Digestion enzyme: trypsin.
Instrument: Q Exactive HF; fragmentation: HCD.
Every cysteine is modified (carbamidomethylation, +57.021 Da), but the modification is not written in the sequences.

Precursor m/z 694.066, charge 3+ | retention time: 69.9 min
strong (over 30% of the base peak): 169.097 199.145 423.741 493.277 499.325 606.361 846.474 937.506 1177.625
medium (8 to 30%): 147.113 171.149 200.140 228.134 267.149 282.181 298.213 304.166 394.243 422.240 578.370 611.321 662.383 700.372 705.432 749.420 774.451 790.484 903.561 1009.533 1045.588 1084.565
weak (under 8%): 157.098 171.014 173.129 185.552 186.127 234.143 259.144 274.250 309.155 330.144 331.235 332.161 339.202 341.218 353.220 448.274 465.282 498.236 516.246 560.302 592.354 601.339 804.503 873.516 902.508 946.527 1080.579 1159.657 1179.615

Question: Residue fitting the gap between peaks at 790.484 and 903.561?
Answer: Gap of 113.077 observed, consistent with residue mass 113.084 for leucine or isoleucine (L/I).

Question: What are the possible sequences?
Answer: VVVPGPGLALPAYPSYPALAK - 99%

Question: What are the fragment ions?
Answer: 846.474 is y8, 606.361 is b7, 499.325 is y5, 199.145 is b2, 493.277 is internal PGPGLA, 169.097 is internal PA, 423.741 is y8(2+), 1177.625 is y11, 171.149 is a2, 200.140 is y2-H2O, 903.561 is b10, 422.240 is internal PGPGL, 578.370 is a7, 1009.533 is y9, 282.181 is internal ALP, 749.420 is y7, 790.484 is b9, 662.383 is y6, 147.113 is y1, 298.213 is b3, 353.220 is internal VVPG, 332.161 is internal PAY, 339.202 is internal PGLA, 1080.579 is y10, 331.235 is y3, 309.155 is internal PGPG, 516.246 is internal PAYPS

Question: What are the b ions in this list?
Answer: b2, b3, b7, b9 and b10.

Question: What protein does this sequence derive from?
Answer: Cuticular protein 64Aa (Cpr64Aa, Q9VZG2), residues 19 to 39.

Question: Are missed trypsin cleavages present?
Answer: Zero missed sites.

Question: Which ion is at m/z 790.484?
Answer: The ion b9 gives the peak at m/z 790.484; it corresponds to the first 9 residues (VVVPGPGLA), charge 1+.